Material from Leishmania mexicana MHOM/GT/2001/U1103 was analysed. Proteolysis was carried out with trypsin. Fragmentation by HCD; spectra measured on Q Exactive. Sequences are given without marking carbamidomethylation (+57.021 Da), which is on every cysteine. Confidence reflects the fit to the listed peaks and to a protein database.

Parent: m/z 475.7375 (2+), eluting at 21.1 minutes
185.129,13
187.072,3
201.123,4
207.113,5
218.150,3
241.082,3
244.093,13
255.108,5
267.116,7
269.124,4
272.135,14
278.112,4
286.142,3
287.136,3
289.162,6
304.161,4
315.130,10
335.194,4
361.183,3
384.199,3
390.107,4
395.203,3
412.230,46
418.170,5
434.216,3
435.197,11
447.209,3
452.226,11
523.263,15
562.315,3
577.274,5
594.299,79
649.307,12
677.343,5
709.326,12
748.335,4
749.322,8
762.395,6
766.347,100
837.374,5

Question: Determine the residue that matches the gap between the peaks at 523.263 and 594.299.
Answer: The residue mass of alanine (A) is 71.037, which matches the gap of 71.036.

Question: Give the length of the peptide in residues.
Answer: It has 9 residues.

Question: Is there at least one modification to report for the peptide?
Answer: No.

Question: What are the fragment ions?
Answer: 289.16 is y2 | 452.23 is y3 | 523.26 is y4 | 594.30 is y5 | 709.33 is y6 | 766.35 is y7 | 185.13 is b2 | 272.14 is y2-NH3 | 434.22 is y3-H2O | 435.20 is y3-NH3 | 577.27 is y5-NH3 | 748.34 is y7-H2O | 749.32 is y7-NH3 | 187.07 is int. DA | 244.09 is int. GDA | 278.11 is int. YN | 286.14 is int. IGD | 315.13 is int. GDAA

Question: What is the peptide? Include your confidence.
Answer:
1. AIGDAAYNR 0.99